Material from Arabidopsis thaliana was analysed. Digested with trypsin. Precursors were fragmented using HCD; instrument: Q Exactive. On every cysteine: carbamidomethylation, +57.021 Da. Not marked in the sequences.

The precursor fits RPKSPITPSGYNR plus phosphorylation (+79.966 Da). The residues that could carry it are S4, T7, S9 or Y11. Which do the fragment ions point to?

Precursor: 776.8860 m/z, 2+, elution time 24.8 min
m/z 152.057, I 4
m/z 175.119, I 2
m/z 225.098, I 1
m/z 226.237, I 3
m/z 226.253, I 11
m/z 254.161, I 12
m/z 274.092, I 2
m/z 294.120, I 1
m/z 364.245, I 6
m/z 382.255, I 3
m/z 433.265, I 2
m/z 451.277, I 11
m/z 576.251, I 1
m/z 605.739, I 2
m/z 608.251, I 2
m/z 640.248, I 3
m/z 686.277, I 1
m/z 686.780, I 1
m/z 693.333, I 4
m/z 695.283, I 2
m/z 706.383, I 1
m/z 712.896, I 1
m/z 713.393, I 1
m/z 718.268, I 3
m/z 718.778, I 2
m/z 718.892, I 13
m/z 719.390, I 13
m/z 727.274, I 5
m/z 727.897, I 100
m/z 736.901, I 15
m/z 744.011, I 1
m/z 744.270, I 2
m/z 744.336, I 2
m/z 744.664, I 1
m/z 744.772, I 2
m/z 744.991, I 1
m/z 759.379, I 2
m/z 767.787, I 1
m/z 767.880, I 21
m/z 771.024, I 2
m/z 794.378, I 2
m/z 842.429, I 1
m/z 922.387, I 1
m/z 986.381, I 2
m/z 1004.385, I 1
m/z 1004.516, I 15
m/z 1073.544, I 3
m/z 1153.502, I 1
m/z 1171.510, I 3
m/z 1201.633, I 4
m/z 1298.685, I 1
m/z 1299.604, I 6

S4 is the modified position, so the peptide reads RPKS[Phospho]PITPSGYNR. There is a fit between y7 at 794.378 and y9 at 1004.516 and S4, and none between y7 at 794.378 and y9 at 1004.516 and T7. A fit to y6 at 693.333, y7 at 794.378 and y9 at 1004.516 is obtained with S4 and not with S9. Supporting ion data: y6 at 693.333, y7 at 794.378 and y9 at 1004.516. Fit: S4, not Y11.

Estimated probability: 0.99
Peak assignments: 175.119 (y1) | 693.333 (y6) | 794.378 (y7) | 1004.516 (y9) | 1171.510 (y10) | 1299.604 (y11) | 254.161 (b2) | 382.255 (b3) | 1073.544 (y10-H3PO4) | 1153.502 (y10-H2O) | 1201.633 (y11-H3PO4) | 1298.685 (y12-H3PO4) | 364.245 (b3-H2O) | 451.277 (b4-H3PO4) | 842.429 (b7-H2O) | 727.897 (precursor-H3PO4^2+) | 767.880 (precursor-H2O^2+)